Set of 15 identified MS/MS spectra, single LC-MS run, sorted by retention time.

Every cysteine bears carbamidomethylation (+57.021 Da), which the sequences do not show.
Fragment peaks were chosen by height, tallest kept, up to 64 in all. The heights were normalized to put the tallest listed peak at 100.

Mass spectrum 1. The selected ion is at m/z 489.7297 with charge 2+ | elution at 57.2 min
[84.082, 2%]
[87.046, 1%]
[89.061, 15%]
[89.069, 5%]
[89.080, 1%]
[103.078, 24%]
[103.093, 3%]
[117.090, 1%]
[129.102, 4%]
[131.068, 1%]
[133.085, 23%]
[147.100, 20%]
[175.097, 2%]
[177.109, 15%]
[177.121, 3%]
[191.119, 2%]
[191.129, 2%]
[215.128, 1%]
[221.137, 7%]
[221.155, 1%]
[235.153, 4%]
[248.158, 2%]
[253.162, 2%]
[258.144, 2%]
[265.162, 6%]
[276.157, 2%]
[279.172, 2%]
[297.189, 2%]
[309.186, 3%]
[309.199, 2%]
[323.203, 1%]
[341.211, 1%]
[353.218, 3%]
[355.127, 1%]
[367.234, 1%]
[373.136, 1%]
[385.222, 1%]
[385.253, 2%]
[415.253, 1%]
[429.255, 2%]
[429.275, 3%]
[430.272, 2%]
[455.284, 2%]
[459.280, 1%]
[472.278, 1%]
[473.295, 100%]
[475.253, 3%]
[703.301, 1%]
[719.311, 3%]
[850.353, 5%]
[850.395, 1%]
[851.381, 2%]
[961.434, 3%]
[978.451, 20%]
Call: KMEDQAEK
How sure: 0.90
Modifications: none
Formula: C39H67N11O16S
Cleavages seen: 4 of 7
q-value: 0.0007
Neutral mass: 977.445 Da
Interpreted peaks:
ion	m/z
y2	276.157
y4	475.253
y6	719.311
y7	850.353
b6	703.301
y1-H2O	129.102
y2-H2O	258.144
precursor	978.451

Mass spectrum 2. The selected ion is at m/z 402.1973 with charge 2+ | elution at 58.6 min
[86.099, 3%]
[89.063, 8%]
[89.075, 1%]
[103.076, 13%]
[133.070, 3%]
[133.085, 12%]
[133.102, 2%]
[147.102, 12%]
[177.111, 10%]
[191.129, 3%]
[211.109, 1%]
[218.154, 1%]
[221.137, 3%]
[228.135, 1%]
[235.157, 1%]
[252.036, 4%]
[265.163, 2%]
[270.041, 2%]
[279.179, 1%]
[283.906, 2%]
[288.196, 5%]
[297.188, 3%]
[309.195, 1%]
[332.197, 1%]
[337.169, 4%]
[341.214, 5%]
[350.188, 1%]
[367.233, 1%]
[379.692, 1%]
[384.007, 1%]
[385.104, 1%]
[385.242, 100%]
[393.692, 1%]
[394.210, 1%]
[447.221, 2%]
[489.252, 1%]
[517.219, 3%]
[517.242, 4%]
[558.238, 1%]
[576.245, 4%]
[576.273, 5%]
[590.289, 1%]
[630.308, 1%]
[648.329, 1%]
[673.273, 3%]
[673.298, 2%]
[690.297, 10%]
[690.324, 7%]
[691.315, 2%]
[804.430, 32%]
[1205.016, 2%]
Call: INEDNAK
How sure: 0.90
Modifications: none
Formula: C32H54N10O14
Cleavages seen: 5 of 6
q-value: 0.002
Neutral mass: 802.380 Da
Interpreted peaks:
ion	m/z
y2	218.154
y3	332.197
y4	447.221
y5	576.273
y6	690.297
b2	228.135
y6-NH3	673.273
b2-NH3	211.109
precursor-NH3²⁺	393.692
immonium L/I	86.099

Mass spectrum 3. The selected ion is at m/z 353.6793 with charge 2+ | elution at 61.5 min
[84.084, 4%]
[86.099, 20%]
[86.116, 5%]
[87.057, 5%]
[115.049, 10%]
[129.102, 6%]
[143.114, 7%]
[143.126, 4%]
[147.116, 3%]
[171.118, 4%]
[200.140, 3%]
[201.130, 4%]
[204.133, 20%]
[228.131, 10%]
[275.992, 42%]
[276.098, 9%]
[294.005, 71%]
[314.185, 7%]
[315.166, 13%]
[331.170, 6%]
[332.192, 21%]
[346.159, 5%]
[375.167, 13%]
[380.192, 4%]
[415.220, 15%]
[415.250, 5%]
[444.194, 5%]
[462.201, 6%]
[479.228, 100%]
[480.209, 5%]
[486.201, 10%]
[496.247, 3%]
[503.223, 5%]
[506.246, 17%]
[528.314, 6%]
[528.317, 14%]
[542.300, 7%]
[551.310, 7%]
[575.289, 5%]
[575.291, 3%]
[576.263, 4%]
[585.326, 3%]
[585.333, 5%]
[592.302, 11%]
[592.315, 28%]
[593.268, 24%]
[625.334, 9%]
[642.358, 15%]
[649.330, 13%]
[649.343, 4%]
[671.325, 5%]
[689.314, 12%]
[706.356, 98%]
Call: GGLM(+15.99)QGK
How sure: 0.98
Modifications: oxidation on M4
Formula: C28H51N9O10S
Cleavages seen: 5 of 6
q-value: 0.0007
Neutral mass: 705.344 Da
Interpreted peaks:
ion	m/z
y2	204.133
y3	332.192
y4	479.228
y5	592.315
y6	649.330
b2	115.049
b3	228.131
b4	375.167
b5	503.223
y1-H2O	129.102
y3-NH3	315.166
y4-NH3	462.201
y5-CH4SO	528.314
y5-NH3	575.289
y6-CH4SO	585.333
b5-NH3	486.201
b6-CH4SO	496.247
a2	87.057
a3	200.140
precursor	706.356
immonium L/I	86.099

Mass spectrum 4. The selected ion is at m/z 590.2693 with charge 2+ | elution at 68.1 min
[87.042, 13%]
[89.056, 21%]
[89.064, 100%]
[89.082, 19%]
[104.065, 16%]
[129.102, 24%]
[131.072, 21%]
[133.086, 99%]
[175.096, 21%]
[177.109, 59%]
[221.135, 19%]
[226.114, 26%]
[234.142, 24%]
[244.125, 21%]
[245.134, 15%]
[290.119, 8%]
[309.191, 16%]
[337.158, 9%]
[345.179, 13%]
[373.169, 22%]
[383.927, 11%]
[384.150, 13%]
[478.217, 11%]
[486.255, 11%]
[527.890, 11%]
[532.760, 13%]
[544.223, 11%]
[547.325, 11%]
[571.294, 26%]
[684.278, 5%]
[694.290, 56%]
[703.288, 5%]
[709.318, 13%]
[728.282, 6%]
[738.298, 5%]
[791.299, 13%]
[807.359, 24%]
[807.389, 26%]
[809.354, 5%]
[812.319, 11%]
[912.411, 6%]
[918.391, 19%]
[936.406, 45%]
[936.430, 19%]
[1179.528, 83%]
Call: DKEISEDESK
How sure: 0.99
Modifications: none
Formula: C47H78N12O23
Cleavages seen: 6 of 9
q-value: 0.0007
Neutral mass: 1178.524 Da
Interpreted peaks:
ion	m/z
y2	234.142
y4	478.217
y6	694.290
y7	807.359
y8	936.406
y9²⁺	532.760
b2	244.125
b3	373.169
b4	486.255
y1-H2O	129.102
y8-H2O	918.391
b2-H2O	226.114
a3	345.179
precursor	1179.528

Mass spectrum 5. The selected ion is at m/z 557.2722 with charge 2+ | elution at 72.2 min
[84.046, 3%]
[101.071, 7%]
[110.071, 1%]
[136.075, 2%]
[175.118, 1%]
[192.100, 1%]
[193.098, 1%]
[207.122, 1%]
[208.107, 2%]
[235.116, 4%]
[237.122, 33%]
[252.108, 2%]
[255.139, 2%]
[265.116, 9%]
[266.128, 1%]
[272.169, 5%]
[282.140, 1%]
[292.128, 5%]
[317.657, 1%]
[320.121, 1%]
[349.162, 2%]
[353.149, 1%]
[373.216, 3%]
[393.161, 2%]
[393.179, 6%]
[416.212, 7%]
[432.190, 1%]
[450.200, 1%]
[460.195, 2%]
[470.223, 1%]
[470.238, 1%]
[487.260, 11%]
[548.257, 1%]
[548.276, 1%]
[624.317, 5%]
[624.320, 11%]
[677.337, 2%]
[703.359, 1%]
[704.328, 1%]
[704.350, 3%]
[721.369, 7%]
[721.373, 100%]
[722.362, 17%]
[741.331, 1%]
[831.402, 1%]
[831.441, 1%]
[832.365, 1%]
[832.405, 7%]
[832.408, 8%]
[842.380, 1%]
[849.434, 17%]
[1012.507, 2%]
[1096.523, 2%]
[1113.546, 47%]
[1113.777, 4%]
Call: TYQPHNTPR
How sure: 0.99
Modifications: none
Formula: C48H72N16O15
Cleavages seen: 8 of 8
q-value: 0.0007
Neutral mass: 1112.530 Da
Interpreted peaks:
ion	m/z
y1	175.118
y2	272.169
y3	373.216
y4	487.260
y5	624.320
y6	721.373
y7	849.434
y8	1012.507
b2	265.116
b3	393.179
b6	741.331
b7	842.380
b8²⁺	470.223
y4-NH3	470.238
y6-H2O	703.359
y6-NH3	704.350
y7-NH3	832.405
y7-H2O²⁺	416.212
a2	237.122
precursor-H2O²⁺	548.276
precursor	1113.546
HN internal	252.108
YQ internal	292.128
PHN internal	349.162
immonium Q-NH3	84.046
immonium Q	101.071
immonium H	110.071
immonium Y	136.075

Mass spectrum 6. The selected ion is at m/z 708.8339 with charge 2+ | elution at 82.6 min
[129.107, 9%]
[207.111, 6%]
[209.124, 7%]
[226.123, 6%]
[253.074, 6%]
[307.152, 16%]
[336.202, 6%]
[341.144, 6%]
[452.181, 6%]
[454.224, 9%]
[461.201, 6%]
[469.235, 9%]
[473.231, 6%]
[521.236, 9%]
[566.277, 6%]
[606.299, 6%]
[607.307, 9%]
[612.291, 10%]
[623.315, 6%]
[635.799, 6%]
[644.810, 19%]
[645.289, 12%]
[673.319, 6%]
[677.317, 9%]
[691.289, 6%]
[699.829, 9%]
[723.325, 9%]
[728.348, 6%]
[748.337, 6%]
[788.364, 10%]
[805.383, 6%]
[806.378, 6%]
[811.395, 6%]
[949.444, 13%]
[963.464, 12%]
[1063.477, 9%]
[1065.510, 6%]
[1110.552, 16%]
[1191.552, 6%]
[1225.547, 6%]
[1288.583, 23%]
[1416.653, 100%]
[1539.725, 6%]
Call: KPQDHAQASFCK
How sure: 0.99
Modifications: only the fixed ones
Formula: C60H93N19O19S
Cleavages seen: 7 of 11
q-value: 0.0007
Neutral mass: 1415.653 Da
Interpreted peaks:
ion	m/z
y5	612.291
y9	1063.477
y11	1288.583
b4	469.235
b5	606.299
b7	805.383
b9	963.464
b10	1110.552
y6-NH3	723.325
b2-NH3	209.124
b3-H2O	336.202
b7-NH3	788.364
b9-H2O²⁺	473.231
precursor-H2O²⁺	699.829

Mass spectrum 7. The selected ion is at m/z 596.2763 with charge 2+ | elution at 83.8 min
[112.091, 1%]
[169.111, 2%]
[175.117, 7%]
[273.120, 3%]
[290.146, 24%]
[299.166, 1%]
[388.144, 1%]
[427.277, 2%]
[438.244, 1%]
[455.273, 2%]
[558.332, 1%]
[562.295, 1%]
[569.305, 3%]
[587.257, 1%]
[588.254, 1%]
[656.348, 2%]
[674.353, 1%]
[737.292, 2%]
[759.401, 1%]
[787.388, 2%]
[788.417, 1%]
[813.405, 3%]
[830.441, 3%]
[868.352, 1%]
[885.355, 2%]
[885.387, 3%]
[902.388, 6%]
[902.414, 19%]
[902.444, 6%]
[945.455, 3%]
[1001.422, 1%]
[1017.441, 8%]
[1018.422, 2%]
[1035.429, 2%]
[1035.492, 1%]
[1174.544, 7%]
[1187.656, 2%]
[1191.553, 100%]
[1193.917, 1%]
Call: RGQINSMDDR
How sure: 0.99
Modifications: none
Formula: C45H78N18O18S
Cleavages seen: 5 of 9
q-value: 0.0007
Neutral mass: 1190.538 Da
Interpreted peaks:
ion	m/z
y1	175.117
y2	290.146
y6	737.292
b4	455.273
b6	656.348
b7	787.388
b8	902.414
b9	1017.441
y2-NH3	273.120
y3-NH3	388.144
y9-NH3	1018.422
b4-NH3	438.244
b8-NH3	885.387
a4	427.277
precursor	1191.553

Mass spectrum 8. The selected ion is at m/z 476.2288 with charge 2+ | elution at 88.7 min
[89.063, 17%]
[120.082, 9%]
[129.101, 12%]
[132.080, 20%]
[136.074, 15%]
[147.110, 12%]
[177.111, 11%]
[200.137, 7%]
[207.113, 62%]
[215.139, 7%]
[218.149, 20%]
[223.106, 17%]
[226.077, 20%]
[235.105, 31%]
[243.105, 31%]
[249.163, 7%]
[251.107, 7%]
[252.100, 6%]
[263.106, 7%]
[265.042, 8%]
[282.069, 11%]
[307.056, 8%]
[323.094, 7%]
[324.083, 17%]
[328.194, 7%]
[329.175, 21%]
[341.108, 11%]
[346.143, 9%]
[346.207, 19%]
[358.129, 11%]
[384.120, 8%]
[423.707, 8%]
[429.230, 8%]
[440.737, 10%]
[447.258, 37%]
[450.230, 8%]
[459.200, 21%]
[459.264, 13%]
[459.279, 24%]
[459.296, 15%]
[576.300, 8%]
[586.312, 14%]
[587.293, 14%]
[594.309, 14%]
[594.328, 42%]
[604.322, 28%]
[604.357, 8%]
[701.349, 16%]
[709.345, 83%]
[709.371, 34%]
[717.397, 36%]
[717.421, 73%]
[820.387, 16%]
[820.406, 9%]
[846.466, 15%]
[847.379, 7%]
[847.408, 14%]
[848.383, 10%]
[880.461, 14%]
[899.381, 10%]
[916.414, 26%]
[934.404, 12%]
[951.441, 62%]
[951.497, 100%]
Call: NQDFTQAK
How sure: 0.99
Modifications: none
Formula: C40H62N12O15
Cleavages seen: 6 of 7
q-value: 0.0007
Neutral mass: 950.443 Da
Interpreted peaks:
ion	m/z
y1	147.110
y2	218.149
y3	346.207
y4	447.258
y5	594.328
y6	709.345
b2	243.105
b3	358.129
y1-H2O	129.101
y2-H2O	200.137
y3-H2O	328.194
y3-NH3	329.175
y5-H2O	576.300
y7-NH3	820.387
b2-NH3	226.077
b3-NH3	341.108
precursor	951.441
immonium F	120.082

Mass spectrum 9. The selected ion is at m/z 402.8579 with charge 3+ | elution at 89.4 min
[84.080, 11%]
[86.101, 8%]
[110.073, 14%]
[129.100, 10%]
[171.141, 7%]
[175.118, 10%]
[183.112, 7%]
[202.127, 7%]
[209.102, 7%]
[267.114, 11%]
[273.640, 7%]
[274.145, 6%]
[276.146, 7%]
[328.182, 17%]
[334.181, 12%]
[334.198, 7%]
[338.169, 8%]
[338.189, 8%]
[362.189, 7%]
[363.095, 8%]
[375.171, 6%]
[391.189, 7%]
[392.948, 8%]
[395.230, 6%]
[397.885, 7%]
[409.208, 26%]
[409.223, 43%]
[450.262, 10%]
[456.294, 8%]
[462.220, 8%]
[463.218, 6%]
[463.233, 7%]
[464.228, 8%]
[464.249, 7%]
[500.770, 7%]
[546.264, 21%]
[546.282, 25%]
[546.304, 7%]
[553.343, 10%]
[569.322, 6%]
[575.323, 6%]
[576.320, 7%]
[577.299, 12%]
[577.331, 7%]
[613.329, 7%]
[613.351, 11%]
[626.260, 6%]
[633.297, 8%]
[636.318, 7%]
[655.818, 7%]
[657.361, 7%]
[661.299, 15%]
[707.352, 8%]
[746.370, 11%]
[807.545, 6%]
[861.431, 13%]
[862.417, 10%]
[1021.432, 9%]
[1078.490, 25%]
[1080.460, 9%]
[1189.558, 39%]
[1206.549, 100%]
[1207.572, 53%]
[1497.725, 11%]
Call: KGCDSLHAYR
How sure: 0.99
Modifications: only the fixed ones
Formula: C50H79N17O16S
Cleavages seen: 7 of 9
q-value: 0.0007
Neutral mass: 1205.552 Da
Interpreted peaks:
ion	m/z
y1	175.118
y2	338.189
y3	409.223
y4	546.282
y4²⁺	273.640
y7	861.431
y8	1021.432
y9	1078.490
b6	661.299
immonium K-NH3	84.080
immonium H	110.073

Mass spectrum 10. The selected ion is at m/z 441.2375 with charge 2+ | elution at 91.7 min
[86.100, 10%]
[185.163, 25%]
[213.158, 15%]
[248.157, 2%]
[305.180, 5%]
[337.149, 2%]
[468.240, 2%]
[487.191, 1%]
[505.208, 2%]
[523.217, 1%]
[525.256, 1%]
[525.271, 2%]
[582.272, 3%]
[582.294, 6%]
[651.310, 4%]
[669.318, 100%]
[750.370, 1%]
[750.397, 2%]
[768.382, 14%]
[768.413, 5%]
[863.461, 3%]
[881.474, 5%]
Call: IVSGGYGTK
How sure: 0.99
Modifications: none
Formula: C39H64N10O13
Cleavages seen: 7 of 8
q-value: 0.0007
Neutral mass: 880.460 Da
Interpreted peaks:
ion	m/z
y2	248.157
y3	305.180
y4	468.240
y5	525.271
y6	582.294
y7	669.318
y8	768.382
b2	213.158
y7-H2O	651.310
y8-H2O	750.370
a2	185.163

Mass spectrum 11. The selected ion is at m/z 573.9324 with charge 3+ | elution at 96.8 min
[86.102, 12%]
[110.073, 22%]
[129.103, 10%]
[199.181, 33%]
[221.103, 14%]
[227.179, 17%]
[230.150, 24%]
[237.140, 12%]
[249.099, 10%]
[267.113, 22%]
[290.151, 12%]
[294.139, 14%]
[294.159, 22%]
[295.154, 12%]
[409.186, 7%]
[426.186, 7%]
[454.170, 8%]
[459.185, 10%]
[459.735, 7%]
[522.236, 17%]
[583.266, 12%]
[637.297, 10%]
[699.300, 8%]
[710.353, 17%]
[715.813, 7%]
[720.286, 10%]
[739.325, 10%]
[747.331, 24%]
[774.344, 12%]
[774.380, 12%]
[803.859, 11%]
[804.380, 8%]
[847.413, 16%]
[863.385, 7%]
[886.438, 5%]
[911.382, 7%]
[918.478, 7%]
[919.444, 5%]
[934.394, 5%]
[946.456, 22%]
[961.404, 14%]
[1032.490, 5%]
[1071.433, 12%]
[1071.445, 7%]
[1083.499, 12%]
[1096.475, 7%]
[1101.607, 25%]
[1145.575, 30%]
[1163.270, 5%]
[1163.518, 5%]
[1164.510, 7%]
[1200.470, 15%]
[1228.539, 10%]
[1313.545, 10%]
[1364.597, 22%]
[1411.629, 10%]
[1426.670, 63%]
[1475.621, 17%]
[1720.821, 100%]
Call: IIEHMNAHHVEDM(+15.99)K
How sure: 0.99
Modifications: oxidation on M13
Formula: C72H114N22O23S2
Cleavages seen: 7 of 13
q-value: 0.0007
Neutral mass: 1718.775 Da
Interpreted peaks:
ion	m/z
y5	637.297
y6	774.344
y9	1096.475
y11	1364.597
y12²⁺	747.331
y13²⁺	803.859
b2	227.179
b8	946.456
b9	1083.499
b12	1426.670
y1-H2O	129.103
y2-CH4SO	230.150
y6-CH4SO	710.353
y7-CH4SO	847.413
y9-CH4SO	1032.490
y12-H2O	1475.621
a2	199.181
immonium H	110.073

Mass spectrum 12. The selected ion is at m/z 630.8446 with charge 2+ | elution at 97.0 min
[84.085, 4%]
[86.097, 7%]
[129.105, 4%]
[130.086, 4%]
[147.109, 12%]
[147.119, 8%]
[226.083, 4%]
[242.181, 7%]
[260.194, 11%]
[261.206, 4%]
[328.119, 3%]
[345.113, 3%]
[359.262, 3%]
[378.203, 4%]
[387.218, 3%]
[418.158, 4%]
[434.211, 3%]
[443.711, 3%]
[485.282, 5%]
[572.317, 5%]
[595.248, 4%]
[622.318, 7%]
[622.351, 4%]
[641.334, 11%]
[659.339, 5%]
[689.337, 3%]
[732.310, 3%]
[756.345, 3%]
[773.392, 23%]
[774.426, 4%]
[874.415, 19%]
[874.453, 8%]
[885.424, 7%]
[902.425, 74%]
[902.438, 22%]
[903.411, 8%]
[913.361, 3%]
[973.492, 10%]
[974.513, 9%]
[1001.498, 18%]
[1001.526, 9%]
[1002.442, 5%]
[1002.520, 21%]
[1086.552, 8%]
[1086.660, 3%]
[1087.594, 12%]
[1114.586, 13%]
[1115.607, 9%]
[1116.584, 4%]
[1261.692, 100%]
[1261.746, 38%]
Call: RLSQSSNEVIK
How sure: 0.99
Modifications: none
Formula: C52H93N17O19
Cleavages seen: 7 of 10
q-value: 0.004
Neutral mass: 1259.675 Da
Interpreted peaks:
ion	m/z
y2	260.194
y3	359.262
b4	485.282
b5	572.317
b6	659.339
b7	773.392
b8	902.438
b9	1001.498
b10	1114.586
y1-NH3	130.086
y9-H2O	973.492
b6-H2O	641.334
SSNE internal	418.158
immonium L/I	86.097

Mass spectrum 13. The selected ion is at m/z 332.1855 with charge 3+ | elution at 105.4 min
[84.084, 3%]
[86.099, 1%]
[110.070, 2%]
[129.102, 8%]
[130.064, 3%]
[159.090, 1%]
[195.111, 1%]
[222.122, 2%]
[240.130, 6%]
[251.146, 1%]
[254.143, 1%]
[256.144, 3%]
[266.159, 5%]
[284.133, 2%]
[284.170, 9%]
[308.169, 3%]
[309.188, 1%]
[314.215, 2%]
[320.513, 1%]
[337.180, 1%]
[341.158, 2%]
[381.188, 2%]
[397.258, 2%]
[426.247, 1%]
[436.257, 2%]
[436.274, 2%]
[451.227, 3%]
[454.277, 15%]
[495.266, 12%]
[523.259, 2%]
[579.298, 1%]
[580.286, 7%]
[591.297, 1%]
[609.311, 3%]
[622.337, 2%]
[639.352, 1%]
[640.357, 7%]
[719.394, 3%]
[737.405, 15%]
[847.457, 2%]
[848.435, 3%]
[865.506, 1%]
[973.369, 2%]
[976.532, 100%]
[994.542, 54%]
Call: EKPWGIHK
How sure: 0.99
Modifications: none
Formula: C47H71N13O11
Cleavages seen: 7 of 7
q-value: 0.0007
Neutral mass: 993.535 Da
Interpreted peaks:
ion	m/z
y2	284.170
y3	397.258
y4	454.277
y5	640.357
y6	737.405
y7	865.506
b7	848.435
y1-H2O	129.102
y2-H2O	266.159
b2-H2O	240.130
b4-H2O	523.259
b5-H2O	580.286
precursor	994.542
GIH internal	308.169
PWG internal	341.158
immonium L/I	86.099
immonium H	110.070
immonium W	159.090

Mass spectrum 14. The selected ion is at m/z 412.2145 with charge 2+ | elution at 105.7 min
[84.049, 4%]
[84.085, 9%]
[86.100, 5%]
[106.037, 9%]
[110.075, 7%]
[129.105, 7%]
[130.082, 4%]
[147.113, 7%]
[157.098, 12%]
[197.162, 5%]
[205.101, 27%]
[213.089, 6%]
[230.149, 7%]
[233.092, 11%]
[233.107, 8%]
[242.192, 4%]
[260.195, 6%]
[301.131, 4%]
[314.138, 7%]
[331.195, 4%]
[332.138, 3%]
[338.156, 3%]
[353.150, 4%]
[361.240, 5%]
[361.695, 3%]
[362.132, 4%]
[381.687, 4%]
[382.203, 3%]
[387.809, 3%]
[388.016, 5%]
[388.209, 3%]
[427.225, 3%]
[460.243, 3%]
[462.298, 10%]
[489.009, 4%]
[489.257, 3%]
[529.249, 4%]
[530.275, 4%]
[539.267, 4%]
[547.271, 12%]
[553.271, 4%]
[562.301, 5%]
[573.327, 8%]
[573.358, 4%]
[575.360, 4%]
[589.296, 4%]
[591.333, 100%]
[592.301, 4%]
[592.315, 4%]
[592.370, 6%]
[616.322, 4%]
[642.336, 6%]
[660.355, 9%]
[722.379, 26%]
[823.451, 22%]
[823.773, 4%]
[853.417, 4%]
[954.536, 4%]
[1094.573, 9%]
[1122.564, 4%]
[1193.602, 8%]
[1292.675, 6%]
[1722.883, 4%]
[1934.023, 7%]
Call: TMETTLK
How sure: 0.99
Modifications: none
Formula: C34H62N8O13S
Cleavages seen: 6 of 6
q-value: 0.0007
Neutral mass: 822.414 Da
Interpreted peaks:
ion	m/z
y1	147.113
y2	260.195
y3	361.240
y4	462.298
y5	591.333
y6	722.379
y6²⁺	361.695
b2	233.092
b3	362.132
y5-H2O	573.327
a2	205.101

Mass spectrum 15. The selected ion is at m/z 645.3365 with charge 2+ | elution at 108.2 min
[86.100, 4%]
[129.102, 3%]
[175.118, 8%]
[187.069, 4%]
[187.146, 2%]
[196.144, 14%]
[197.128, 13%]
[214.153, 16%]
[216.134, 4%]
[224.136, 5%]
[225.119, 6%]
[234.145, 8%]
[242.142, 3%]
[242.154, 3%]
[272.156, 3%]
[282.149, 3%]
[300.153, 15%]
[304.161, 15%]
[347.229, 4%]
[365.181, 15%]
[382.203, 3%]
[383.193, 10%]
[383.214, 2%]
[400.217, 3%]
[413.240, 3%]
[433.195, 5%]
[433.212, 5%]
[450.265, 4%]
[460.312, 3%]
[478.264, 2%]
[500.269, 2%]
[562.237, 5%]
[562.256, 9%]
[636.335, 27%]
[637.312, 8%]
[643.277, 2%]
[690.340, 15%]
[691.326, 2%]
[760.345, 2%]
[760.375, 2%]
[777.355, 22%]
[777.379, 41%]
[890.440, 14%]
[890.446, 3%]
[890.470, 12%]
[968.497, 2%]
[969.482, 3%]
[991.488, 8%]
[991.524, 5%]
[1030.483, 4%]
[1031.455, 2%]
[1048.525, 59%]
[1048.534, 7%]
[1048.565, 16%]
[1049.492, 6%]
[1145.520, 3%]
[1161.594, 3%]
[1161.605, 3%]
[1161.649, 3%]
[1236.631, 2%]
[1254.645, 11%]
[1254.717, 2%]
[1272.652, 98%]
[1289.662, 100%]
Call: QLGTISKEEER
How sure: 0.99
Modifications: none
Formula: C53H92N16O21
Cleavages seen: 10 of 10
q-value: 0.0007
Neutral mass: 1288.658 Da
Interpreted peaks:
ion	m/z
y1	175.118
y2	304.161
y3	433.212
y4	562.256
y5	690.340
y6	777.379
y7	890.446
y8	991.488
y9	1048.525
y10	1161.605
b2	242.154
b4	400.217
y6-NH3	760.345
b2-H2O	224.136
b2-NH3	225.119
b3-NH3	282.149
b4-H2O	382.203
b4-NH3	383.193
b9-H2O	968.497
b9-NH3	969.482
a2	214.153
precursor-H2O²⁺	636.335
precursor	1289.662

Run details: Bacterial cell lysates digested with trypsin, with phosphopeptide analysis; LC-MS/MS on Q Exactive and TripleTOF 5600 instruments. The sample: organism: Helicobacter pylori. Protein cleavage by trypsin.